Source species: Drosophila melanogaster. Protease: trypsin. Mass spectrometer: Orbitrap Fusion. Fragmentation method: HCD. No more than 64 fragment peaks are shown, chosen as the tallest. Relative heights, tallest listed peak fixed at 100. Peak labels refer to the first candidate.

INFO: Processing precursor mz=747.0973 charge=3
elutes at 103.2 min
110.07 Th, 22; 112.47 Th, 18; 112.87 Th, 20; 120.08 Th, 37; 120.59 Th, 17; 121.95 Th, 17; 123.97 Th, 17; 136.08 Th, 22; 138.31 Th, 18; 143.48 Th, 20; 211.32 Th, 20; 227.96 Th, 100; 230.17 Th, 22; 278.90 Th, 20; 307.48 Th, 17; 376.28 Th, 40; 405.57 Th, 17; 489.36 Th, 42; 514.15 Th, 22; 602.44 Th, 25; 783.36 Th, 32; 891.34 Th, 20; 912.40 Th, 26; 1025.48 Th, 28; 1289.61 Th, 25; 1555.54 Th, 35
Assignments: 376.28 is y(1); 489.36 is y(2); 602.44 is y(3); 783.36 is b(4); 912.40 is b(5); 1025.48 is b(6); 120.08 is immonium F; 136.08 is immonium Y; 230.17 is cleaved tag
Shortlist:
#1 (tmt)-C(cam)YTEEIFGPVLVILK(tmt) 0.90
Molecular formula: C100[13C]8H173N19[15N]2O27S
Calculated mass: 2238.2740 Da
Error: -1.7 ppm
Intensity explained: 39%
Backbone bonds with an ion: 6 of 14
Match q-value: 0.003
Observed mass: 2238.270 Da